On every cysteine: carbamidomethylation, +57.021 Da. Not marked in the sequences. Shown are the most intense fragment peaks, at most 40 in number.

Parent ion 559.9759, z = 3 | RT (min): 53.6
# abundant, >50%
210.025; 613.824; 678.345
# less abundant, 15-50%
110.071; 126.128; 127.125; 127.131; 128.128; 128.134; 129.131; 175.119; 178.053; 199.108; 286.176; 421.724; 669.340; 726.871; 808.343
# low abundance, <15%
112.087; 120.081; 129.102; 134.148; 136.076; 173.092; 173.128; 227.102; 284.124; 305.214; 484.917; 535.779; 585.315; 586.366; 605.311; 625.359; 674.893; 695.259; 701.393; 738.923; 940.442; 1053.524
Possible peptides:
* SNQVARALHDQLGLR | strong
Mods: none | Formula: C70H120N26O22 | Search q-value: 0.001 | Taxon: Mus musculus
Fragment ions:
y1+	175.119
Imm-H	110.071
y6+	701.393
y12++	674.893
y13++	738.923
y5+	586.366
Imm-R-NH3	112.087
y11++	625.359

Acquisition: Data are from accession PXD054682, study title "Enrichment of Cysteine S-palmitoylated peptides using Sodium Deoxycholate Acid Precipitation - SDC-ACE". Species listed for the study: Acyrthosiphon pisum and Mus musculus. The study introduces SDC-ACE, an enrichment method for S-palmitoylated peptides based on their co-precipitation with sodium deoxycholate under acidic conditions. It is applied to mouse brain, to six mouse tissues compared by TMTpro labelling, and to brains of diabetic db/db mice versus wild type. The sample: material: tissue membrane protein fraction (pooled TMT mix of six tissues); tmt channels: kidney, heart, brain, liver, brown adipose tissue, white adipose tissue (2 replicates each), tissue mixture; extract: SDC-ACE enriched de-palmitoylated peptides; method: TMTpro labelling, high pH RP fractionation, Orbitrap Exploris 480, HCD; fraction: high pH fraction 02. Protease for the digest: trypsin. The fragmentation method was HCD.